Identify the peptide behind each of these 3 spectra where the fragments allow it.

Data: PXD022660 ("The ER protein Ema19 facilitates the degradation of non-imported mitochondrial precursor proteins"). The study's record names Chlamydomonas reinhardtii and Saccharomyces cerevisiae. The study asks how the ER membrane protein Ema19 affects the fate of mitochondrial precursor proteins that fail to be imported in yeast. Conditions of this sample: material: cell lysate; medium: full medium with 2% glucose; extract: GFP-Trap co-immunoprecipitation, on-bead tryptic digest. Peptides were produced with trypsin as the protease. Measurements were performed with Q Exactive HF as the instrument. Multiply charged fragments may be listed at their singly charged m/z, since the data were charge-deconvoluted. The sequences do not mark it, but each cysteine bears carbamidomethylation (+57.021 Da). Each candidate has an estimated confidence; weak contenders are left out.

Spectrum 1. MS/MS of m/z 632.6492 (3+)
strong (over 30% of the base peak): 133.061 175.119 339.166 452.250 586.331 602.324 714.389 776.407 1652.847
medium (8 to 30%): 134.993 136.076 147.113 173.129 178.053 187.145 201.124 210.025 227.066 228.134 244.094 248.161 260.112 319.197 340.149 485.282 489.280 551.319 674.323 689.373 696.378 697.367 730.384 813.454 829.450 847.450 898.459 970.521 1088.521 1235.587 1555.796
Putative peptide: DQPGLCERFEVFVATK
Certainty: probable
Runners-up: none
Peak annotations: 1652.847 y14+; 244.094 b2+; 1555.796 y13+; 147.113 y1+; 201.124 y4-NH3++; 248.161 y2+; 319.197 y3+; 227.066 b2-NH3+

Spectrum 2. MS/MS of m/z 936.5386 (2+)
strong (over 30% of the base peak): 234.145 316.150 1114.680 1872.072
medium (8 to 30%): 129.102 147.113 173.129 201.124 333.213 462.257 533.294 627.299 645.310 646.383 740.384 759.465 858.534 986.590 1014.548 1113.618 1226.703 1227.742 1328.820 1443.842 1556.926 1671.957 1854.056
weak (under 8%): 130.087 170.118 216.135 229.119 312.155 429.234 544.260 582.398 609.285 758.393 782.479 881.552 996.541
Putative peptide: SLDLDTIKQVIIAEVSK
Certainty: confident
Runners-up: none
Peak annotations: 1872.072 prec+; 1114.680 y10+; 316.150 b3+; 234.145 y2+; 533.294 y5+; 1226.703 b11+; 986.590 y9+; 333.213 y3+; 173.129 a2+; 201.124 b2+; 129.102 y1-H2O+; 646.383 y6+; 1556.926 y14+; 1113.618 b10+; 627.299 b6-H2O+; 1328.820 y12+; 1014.548 b9+; 759.465 y7+; 645.310 b6+; 462.257 y4+; 1443.842 y13+; 858.534 y8+; 147.113 y1+; 740.384 b7-H2O+; 1671.957 y15+; 544.260 b5+; 229.119 LD internal; 216.135 y2-H2O+; 758.393 b7+; 429.234 b4+; 996.541 b9-H2O+; 130.087 y1-NH3+

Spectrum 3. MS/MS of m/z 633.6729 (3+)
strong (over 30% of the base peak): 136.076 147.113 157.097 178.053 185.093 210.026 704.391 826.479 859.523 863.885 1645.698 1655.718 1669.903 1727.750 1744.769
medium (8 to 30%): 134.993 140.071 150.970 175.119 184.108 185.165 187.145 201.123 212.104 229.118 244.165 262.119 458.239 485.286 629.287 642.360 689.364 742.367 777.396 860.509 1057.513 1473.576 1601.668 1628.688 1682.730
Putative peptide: QTPENEDLLKELQLTK
Certainty: possible
Runners-up: none
Peak annotations: 1669.903 y14+; 147.113 y1+; 859.523 y7+; 212.104 b2-H2O+